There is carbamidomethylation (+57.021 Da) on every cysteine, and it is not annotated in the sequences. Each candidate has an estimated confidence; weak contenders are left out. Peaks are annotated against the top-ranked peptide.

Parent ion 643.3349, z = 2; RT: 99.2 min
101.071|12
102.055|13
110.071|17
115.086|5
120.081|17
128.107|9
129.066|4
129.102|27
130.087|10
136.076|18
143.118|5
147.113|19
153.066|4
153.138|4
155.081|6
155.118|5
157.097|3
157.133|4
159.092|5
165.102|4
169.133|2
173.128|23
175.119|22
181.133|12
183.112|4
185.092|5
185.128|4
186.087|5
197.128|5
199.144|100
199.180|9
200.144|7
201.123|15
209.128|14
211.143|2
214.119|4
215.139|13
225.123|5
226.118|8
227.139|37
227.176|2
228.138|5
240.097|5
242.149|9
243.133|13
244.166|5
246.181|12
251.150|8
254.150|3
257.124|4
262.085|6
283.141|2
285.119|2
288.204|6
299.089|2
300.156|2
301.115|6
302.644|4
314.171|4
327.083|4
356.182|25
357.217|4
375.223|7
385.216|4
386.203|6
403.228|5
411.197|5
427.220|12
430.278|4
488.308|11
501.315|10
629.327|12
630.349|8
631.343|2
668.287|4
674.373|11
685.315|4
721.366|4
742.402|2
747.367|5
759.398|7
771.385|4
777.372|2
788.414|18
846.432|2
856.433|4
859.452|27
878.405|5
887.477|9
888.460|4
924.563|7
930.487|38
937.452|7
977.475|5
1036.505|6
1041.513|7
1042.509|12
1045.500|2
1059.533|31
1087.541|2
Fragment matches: 102.055 -> imm E, 129.102 -> y1-H2O, 130.087 -> y1-NH3, 147.113 -> y1, 186.087 -> AN internal, 199.144 -> a2, 209.128 -> b2-H2O, 215.139 -> LE-CO internal, 225.123 -> LE-H2O internal, 227.139 -> b2, 243.133 -> LE internal, 246.181 -> y2, 257.124 -> AAN internal, 300.156 -> GEL internal, 301.115 -> NGE internal, 314.171 -> LEA internal, 356.182 -> b3, 357.217 -> y3-H2O, 375.223 -> y3, 427.220 -> b4, 488.308 -> y4, 674.373 -> y6, 771.385 -> y7-NH3, 788.414 -> y7, 859.452 -> y8, 930.487 -> y9, 1041.513 -> y10-H2O, 1042.509 -> y10-NH3, 1059.533 -> y10
Match: (+42.01)-ALEAANGELEVK 0.99
Mods: acetylation on the N-terminus; Elemental formula: C55H92N14O21; Theoretical neutral mass: 1284.6561 Da; Cleavages seen: 9 of 11; Source protein: Keratin, type I cytoskeletal 19 (KRT19, P08727); Position in protein: 100-111; Precursor neutral mass: 1284.655 Da; Residues whose order the peaks leave open: A1-L2, G7-E8

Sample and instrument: The sample was taken from Homo sapiens. The sample: strain: OVISE; material: cultured cells; genotype: ARID1A mutant with tet-inducible wild-type ARID1A; treatment: vehicle (DMSO); time: 96 h; medium: RPMI 1640 with 10% fetal calf serum. Protein digestion was performed with trypsin. Fragmentation by HCD.